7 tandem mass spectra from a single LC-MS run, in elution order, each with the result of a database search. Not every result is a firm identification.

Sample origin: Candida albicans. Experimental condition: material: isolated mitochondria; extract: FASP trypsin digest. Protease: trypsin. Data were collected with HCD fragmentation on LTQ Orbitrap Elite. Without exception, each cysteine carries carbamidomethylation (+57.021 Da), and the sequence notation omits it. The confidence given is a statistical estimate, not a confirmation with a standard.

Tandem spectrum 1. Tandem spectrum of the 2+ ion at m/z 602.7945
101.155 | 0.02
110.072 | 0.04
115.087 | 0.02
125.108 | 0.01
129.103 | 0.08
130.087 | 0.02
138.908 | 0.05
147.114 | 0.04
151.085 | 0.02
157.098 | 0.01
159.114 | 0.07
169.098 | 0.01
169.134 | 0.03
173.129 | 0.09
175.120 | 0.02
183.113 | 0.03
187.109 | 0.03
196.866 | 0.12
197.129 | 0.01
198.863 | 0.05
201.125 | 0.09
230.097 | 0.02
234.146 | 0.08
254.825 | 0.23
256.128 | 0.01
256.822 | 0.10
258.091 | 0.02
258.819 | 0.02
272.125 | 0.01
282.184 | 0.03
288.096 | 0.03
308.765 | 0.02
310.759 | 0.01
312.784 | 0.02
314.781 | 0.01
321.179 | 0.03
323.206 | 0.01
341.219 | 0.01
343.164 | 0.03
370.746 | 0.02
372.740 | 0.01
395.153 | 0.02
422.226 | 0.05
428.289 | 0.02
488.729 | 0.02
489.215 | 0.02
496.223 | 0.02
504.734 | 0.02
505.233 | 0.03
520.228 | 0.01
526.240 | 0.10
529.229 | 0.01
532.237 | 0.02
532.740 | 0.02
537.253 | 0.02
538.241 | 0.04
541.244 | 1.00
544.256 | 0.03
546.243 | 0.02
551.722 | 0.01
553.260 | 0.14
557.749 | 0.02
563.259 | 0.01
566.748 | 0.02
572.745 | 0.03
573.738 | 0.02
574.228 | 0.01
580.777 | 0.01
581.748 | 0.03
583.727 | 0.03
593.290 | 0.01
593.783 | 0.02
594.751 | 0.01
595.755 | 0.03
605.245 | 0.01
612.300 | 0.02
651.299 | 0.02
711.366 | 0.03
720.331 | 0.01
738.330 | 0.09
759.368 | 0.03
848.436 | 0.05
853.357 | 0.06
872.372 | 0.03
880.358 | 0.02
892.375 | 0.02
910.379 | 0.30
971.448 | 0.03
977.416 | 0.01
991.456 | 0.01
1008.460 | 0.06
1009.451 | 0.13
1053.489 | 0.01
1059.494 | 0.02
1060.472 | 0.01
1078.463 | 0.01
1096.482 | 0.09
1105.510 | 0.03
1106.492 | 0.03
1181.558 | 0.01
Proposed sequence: VPCHVIQDSK and a sodium ion in place of a proton (+21.982 Da), position not fixed by the fragments (0.40)
Assignments:
mz,ion
110.072,immonium H
129.103,y1-H2O
130.087,y1-NH3
147.114,y1
169.134,a2
197.129,b2
234.146,y2
496.223,y8-NH3++
504.734,y8++
544.256,y9-H2O++
553.260,y9++
593.290,b5
612.300,y5
711.366,y6
848.436,y7
971.448,b8
1008.460,y8
1105.510,y9

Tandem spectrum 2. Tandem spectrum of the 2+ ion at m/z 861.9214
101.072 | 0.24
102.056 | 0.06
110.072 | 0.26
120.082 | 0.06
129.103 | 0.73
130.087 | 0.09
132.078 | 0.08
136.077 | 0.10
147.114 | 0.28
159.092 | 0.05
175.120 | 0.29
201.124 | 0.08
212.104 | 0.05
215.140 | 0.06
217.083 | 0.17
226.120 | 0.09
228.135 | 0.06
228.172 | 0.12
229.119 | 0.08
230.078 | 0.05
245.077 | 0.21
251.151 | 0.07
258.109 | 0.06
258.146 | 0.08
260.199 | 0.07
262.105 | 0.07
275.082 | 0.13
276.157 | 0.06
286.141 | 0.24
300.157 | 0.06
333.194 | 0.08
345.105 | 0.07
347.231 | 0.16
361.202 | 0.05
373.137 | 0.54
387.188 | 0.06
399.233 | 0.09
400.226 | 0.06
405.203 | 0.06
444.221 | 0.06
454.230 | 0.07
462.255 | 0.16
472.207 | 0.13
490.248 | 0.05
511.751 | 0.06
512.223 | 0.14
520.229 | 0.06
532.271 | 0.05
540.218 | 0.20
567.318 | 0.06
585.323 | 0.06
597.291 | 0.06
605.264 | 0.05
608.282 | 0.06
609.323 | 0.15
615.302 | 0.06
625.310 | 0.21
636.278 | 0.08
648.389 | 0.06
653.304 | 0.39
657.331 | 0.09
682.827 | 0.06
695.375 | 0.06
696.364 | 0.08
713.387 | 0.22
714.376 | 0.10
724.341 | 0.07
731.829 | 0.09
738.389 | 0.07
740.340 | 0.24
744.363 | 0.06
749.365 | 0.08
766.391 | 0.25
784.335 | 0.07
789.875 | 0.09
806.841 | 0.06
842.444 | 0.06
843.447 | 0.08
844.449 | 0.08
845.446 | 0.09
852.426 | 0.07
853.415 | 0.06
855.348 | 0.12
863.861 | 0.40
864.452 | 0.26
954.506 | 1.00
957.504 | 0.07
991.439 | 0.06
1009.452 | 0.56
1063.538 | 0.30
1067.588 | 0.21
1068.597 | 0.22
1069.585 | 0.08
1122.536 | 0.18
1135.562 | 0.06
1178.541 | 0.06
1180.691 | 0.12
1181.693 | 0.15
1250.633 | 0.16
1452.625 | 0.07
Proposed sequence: N[+0.9840]EQVKLPQTYDEEK at M+1 (0.90)
Explained intensity: 31%
Assignments:
mz,ion
101.072,immonium Q
102.056,immonium E
129.103,y1-H2O
130.087,y1-NH3
136.077,immonium Y
147.114,y1
217.083,a2
245.077,b2
258.146,y2-H2O
276.157,y2
373.137,b3
387.188,y3-H2O
405.203,y3
472.207,b4
520.229,y4
605.264,internal PQTYD
695.375,b6-H2O
696.364,b6-NH3
713.387,b6
784.335,y6
991.439,y8-H2O
1009.452,y8
1122.536,y9
1250.633,y10

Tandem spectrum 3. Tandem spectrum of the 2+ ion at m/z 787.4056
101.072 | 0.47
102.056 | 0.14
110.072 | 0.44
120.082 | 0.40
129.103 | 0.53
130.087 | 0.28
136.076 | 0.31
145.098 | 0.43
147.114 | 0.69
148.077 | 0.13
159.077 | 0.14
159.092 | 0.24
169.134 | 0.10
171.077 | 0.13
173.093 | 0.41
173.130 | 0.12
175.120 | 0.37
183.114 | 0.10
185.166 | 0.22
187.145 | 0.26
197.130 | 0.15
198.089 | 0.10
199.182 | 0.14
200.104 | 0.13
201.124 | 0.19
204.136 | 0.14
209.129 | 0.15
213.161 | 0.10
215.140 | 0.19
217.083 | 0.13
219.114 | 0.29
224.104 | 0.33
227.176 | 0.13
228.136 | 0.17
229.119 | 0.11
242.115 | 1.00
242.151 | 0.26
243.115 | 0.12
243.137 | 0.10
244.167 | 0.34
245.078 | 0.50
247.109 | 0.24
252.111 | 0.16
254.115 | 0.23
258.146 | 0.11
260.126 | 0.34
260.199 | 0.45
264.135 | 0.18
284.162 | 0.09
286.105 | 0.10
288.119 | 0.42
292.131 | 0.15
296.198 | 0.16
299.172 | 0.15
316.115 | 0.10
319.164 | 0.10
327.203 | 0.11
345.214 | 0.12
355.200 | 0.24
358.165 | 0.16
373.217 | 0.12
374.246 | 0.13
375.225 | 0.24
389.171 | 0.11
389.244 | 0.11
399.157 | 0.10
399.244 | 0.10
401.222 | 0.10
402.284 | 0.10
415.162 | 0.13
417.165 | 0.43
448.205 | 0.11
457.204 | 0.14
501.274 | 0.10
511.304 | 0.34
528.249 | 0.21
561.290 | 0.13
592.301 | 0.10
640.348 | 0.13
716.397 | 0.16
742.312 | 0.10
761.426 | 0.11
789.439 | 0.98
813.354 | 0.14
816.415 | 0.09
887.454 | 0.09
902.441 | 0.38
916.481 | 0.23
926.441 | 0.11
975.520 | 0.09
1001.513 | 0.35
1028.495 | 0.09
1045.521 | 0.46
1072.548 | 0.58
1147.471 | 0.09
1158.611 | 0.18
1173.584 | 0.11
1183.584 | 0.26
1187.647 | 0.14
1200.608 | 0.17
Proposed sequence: ASTLQAVDFEHNIK at M+1 (0.99)
Explained intensity: 35%
Assignments:
mz,ion
101.072,immonium Q
102.056,immonium E
110.072,immonium H
120.082,immonium F
129.103,y1-H2O
130.087,y1-NH3
147.114,y1
159.077,b2
242.115,b3-H2O
260.126,b3
260.199,y2
299.172,internal QAV
355.200,b4-H2O
374.246,y3
501.274,b5
511.304,y4
640.348,y5
902.441,y7
1001.513,y8
1072.548,y9
1183.584,y10-NH3
1200.608,y10

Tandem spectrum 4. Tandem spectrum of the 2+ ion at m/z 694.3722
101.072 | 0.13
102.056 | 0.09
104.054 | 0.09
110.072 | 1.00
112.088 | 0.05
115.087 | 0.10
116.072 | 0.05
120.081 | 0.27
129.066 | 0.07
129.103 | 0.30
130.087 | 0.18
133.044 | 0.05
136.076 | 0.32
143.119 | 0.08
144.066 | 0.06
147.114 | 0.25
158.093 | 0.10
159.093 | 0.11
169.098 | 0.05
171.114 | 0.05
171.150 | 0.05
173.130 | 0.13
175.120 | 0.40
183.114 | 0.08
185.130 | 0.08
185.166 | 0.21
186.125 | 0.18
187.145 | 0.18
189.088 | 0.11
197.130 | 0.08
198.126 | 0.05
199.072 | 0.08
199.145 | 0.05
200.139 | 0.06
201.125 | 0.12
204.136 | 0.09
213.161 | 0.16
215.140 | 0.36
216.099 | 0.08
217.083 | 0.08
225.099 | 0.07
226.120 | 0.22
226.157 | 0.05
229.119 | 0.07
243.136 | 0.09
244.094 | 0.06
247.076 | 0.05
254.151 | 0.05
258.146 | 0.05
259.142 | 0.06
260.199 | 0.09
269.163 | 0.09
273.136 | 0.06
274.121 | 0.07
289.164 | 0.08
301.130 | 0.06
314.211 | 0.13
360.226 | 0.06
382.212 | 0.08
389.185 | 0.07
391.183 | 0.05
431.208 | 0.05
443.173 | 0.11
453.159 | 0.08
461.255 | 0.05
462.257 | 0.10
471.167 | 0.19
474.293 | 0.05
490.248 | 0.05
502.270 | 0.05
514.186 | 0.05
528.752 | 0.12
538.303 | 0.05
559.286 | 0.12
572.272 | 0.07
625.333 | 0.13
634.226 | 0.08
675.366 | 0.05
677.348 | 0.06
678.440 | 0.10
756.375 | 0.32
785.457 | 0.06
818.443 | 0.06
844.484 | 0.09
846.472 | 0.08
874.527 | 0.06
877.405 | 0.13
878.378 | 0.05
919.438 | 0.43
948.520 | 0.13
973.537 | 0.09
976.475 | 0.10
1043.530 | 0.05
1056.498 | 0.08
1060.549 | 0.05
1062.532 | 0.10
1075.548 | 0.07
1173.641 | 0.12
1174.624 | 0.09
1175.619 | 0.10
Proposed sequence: TQKSGGILYFDR at M+3 (0.45)
Assignments:
mz,ion
101.072,immonium Q
112.088,immonium R-NH3
120.081,immonium F
136.076,immonium Y
158.093,y1-NH3
175.120,y1
502.270,b5
559.286,b6
785.457,b8
948.520,b9

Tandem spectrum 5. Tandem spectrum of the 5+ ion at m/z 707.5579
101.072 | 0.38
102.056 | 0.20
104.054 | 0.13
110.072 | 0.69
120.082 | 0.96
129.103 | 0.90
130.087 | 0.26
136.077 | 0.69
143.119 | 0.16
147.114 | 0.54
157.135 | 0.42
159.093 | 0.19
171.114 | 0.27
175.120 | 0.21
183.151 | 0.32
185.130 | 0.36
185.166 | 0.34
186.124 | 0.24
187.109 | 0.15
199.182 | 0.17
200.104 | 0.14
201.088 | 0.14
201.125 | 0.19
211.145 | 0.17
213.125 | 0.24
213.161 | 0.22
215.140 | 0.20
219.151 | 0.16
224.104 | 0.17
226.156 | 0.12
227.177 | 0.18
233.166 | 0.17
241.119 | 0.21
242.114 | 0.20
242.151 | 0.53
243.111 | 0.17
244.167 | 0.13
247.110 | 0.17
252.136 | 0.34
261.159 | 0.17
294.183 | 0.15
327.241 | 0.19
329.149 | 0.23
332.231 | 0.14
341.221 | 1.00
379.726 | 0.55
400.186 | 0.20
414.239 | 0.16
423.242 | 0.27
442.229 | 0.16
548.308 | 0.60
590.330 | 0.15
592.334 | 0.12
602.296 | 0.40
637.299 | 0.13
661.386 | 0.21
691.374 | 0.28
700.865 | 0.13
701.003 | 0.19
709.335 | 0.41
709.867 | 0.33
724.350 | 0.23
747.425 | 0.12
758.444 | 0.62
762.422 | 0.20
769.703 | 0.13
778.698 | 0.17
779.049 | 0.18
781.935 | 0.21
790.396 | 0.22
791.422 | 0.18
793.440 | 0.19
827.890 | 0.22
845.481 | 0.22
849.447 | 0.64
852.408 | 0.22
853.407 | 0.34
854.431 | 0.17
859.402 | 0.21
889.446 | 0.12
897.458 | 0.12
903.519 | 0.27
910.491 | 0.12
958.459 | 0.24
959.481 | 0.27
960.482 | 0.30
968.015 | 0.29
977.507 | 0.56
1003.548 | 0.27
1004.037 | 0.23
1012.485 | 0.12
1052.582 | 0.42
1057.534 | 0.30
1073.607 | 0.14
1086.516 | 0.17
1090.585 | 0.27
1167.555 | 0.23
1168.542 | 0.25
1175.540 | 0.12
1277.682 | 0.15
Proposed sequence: GGQFEKPDVYVHTLFDEHAYPSGISPISEGKK at M+1 (0.90)
Explained intensity: 35%
Assignments:
mz,ion
101.072,immonium Q
102.056,immonium E
110.072,immonium H
120.082,immonium F
129.103,y1-H2O
130.087,y1-NH3
136.077,immonium Y
147.114,y1
224.104,internal PSG-H2O
242.114,internal PSG
243.111,b3
332.231,y3
379.726,y7++
414.239,y8-H2O++
423.242,y8++
442.229,internal PSGIS
548.308,y5
602.296,b11-NH3++
661.386,y6
724.350,b19+++
758.444,y7
778.698,b20+++
845.481,y8
859.402,b8
958.459,b9
1167.555,b20++

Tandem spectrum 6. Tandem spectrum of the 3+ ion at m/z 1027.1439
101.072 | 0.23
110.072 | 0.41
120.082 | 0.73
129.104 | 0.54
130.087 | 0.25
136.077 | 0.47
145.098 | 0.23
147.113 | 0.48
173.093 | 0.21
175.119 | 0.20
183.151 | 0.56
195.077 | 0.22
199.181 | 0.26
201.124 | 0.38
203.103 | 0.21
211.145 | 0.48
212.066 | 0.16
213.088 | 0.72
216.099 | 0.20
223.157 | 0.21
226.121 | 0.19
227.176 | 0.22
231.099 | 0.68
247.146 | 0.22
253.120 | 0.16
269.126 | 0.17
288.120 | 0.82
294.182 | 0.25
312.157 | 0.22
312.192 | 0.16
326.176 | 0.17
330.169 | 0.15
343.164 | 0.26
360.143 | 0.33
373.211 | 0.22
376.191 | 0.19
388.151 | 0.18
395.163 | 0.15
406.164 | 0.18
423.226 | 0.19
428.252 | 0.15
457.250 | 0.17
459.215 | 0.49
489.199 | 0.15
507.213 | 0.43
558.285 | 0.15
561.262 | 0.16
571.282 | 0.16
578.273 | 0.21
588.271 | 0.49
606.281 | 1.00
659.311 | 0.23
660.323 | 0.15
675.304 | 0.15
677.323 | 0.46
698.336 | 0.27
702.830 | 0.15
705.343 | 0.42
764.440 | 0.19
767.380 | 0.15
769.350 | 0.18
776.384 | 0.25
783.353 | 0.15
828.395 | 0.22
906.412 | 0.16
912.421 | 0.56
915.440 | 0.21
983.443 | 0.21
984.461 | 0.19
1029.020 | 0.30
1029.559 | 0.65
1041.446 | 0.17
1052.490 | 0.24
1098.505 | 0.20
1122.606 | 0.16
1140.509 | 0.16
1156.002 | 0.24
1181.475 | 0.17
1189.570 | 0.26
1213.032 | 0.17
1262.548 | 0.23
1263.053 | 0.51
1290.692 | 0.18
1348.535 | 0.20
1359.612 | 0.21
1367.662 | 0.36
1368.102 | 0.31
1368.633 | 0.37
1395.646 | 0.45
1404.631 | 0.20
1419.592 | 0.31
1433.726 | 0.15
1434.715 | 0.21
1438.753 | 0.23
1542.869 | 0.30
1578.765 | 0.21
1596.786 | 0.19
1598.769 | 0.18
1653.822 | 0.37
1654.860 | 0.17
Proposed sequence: ETIPLTN[+0.9840]NNDGFEIDSQHHSWANYFK at M+1 (0.25); or ETIPLTNNNDGFEIDSQHHSWANYFK at M+2 (0.20); or ETIPLTNN[+0.9840]NDGFEIDSQHHSWANYFK at M+1 (0.20); or ETIPLTNNN[+0.9840]DGFEIDSQHHSWANYFK at M+1 (0.20)
A deamidated peptide is hard to tell from a heavier isotope of the unmodified one.
Assignments for the leading candidate:
mz,ion
101.072,immonium Q
110.072,immonium H
120.082,immonium F
129.104,y1-H2O
130.087,y1-NH3
136.077,immonium Y
147.113,y1
203.103,a2
213.088,b2-H2O
231.099,b2
294.182,y2
312.157,internal LTN[+0.9840]-H2O
312.192,internal TIP
326.176,b3-H2O
330.169,internal LTN[+0.9840]
423.226,b4-H2O
457.250,y3
571.282,y4
659.311,y10++
702.830,y11++
828.395,y6
915.440,y7
983.443,y16++
1052.490,y8
1189.570,y9
1263.053,y21++
1359.612,y23-NH3++
1368.102,y23++
1404.631,y11

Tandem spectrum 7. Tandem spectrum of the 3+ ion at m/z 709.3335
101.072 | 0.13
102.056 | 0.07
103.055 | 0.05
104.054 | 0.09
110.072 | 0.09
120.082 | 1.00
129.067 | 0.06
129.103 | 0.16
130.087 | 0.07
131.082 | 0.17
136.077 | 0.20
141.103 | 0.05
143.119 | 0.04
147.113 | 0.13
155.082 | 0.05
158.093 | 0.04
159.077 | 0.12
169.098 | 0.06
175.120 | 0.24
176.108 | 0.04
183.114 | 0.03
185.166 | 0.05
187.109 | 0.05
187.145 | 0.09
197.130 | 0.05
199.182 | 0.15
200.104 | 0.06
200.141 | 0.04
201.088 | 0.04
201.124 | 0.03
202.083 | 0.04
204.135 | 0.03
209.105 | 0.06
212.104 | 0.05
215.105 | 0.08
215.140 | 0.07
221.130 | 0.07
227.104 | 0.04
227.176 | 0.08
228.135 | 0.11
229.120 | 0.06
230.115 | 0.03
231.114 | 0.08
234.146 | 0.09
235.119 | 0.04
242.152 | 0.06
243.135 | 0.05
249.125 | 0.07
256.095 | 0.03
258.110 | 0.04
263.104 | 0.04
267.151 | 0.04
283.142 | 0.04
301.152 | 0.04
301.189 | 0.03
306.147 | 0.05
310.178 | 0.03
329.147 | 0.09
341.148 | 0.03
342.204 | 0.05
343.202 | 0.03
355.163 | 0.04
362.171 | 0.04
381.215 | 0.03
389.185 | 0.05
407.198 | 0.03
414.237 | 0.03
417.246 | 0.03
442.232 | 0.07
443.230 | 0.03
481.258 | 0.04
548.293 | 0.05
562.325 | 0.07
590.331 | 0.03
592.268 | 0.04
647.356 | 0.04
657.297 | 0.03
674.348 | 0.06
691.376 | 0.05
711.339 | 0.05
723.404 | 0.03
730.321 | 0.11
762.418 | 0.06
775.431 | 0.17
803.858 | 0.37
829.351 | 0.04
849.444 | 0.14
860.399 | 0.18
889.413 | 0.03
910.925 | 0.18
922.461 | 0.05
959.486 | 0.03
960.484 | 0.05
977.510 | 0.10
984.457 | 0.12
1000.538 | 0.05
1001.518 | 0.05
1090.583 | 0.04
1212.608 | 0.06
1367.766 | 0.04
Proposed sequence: SAFTLFFECPEQVMLER with a sodium ion in place of a proton (+21.982 Da); the site is not settled (0.90)
Assignments:
mz,ion
101.072,immonium Q
102.056,immonium E
104.054,immonium M
120.082,immonium F
131.082,a2
158.093,y1-NH3
159.077,b2
175.120,y1
306.147,b3
355.163,internal PEQ
389.185,b4-H2O
407.198,b4
417.246,y3
548.293,y4
647.356,y5
730.321,y11++
775.431,y6
803.858,y12++
860.399,y13++
910.925,y14++
984.457,y15++
1001.518,y8